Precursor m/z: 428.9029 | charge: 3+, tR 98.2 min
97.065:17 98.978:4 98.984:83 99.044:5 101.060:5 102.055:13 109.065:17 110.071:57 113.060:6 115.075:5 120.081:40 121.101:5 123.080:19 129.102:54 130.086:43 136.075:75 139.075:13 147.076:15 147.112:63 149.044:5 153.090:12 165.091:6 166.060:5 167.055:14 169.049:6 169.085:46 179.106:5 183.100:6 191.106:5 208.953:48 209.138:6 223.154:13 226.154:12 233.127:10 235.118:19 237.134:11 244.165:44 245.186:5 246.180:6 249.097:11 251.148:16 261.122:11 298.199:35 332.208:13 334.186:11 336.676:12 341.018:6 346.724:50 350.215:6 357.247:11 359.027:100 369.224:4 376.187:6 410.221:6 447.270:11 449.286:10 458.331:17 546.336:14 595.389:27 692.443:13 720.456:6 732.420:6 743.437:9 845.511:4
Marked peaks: 147.112 is y1+ +K; 244.165 is y2+ +P; 357.247 is y3+ +L; 732.420 is y6+ +FLD; 845.511 is y7+ +L; 129.102 is y1-H2O+; 130.086 is y1-NH3+; 226.154 is y2-H2O+; 147.076 is a2+; 376.187 is int. FLD; 110.071 is Imm-H; 120.081 is Imm-F
Rank 1: SSQHLFLDLPK, 0.99
Mods: none | Chemical formula: C59H93N15O17 | Monoisotopic mass: 1283.6874 Da | Precursor mass error: -0.4 ppm | Intensity explained: 29% | Cleavages seen: 5 of 10 | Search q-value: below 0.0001 | Protein: Methionine--tRNA ligase, cytoplasmic (Mars1, Q68FL6) | Protein positions: 448-458 | Organism: Mus musculus | Neutral mass: 1283.687 Da

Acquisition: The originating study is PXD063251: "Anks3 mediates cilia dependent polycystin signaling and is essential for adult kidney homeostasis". Origin (species): Mus musculus. Sample conditions: strain: Pkd1 flox/flox; Pax8rtTA; TetOCre; material: primary kidney cell culture; extract: anti-Anks3 immunoprecipitate, 75 kDa gel band. Peptides were produced with trypsin as the protease. The mass spectrometer used for acquisition was Q Exactive Plus.